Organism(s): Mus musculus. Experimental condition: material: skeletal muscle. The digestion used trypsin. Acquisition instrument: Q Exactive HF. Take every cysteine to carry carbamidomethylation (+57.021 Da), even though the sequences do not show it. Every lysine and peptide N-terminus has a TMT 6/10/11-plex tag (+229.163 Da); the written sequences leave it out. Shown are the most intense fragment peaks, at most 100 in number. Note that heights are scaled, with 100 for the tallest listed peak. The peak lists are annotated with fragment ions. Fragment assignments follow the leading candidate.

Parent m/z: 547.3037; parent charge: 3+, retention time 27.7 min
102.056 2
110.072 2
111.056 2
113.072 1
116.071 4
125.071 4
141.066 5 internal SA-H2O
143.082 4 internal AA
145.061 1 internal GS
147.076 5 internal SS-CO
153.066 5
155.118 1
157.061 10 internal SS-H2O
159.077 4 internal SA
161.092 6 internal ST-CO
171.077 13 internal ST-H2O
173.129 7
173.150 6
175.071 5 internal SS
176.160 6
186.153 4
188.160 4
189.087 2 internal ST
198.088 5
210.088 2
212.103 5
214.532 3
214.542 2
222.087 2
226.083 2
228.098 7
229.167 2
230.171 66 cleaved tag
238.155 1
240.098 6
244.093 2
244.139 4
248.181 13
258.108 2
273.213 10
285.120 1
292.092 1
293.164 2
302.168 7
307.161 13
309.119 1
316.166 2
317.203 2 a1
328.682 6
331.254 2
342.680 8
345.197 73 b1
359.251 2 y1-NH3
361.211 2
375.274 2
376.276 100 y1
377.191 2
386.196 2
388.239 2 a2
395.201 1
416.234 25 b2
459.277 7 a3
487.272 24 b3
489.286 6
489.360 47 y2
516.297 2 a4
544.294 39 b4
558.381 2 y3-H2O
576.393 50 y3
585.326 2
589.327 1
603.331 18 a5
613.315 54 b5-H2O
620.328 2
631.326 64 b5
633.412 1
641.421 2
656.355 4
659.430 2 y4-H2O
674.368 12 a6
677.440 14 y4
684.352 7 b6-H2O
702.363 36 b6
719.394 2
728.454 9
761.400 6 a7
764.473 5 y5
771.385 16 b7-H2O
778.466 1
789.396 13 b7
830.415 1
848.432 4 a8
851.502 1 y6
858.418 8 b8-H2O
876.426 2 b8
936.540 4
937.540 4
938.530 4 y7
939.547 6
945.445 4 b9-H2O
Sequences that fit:
1. N(deam)AAGSASSSTSLK (high)
Modifications: deamidation on N1
Monoisotopic mass: 1638.8830 Da
Matched intensity: 78%
Bonds covered: 12 of 12
Protein's organism: Mus musculus
Measured neutral mass: 1638.889 Da
Residues whose order the peaks leave open: none